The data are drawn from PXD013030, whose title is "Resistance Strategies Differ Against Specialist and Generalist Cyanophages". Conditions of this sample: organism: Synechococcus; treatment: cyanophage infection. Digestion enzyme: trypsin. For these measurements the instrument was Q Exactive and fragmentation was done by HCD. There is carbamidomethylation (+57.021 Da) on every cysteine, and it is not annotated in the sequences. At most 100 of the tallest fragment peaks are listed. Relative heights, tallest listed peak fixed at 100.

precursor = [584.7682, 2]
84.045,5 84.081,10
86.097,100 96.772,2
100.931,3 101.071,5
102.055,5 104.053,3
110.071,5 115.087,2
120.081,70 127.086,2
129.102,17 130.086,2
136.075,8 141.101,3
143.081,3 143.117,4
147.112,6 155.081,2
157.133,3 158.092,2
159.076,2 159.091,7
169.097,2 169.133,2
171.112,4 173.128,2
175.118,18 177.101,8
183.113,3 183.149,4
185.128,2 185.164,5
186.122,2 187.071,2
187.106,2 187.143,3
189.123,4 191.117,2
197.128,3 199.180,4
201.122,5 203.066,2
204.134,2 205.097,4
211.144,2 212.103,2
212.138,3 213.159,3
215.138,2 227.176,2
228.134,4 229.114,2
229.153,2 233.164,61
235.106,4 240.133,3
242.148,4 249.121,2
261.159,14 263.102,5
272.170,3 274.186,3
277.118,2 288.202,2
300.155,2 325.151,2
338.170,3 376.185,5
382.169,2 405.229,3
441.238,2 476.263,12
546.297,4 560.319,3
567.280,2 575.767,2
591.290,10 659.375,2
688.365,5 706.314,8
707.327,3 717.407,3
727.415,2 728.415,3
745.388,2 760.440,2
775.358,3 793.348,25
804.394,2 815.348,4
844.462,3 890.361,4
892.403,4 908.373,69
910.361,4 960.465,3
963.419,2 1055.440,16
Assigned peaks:
ion	m/z
imm(L/I)	86.097
imm(M)	104.053
imm(F)	120.081
y1-17	158.092
int. DA-28	159.076
y1	175.118
int. DA	187.071
int. DS	203.066
a2	233.164
int. FD-28	235.106
b2	261.159
int. FD	263.102
y2	274.186
b3	376.185
y3	405.229
y4	476.263
precursor-18^2	575.767
y5	591.290
y6	706.314
y7	793.348
y8-18	890.361
y8	908.373
y9	1055.440
Proposed peptides:
1. LFDSDDAMVR [secure]
Mods: none | Chemical formula: C49H77N13O18S | Theoretical neutral mass: 1167.5230 Da | Explained intensity: 62% | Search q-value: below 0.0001 | Precursor neutral mass: 1167.522 Da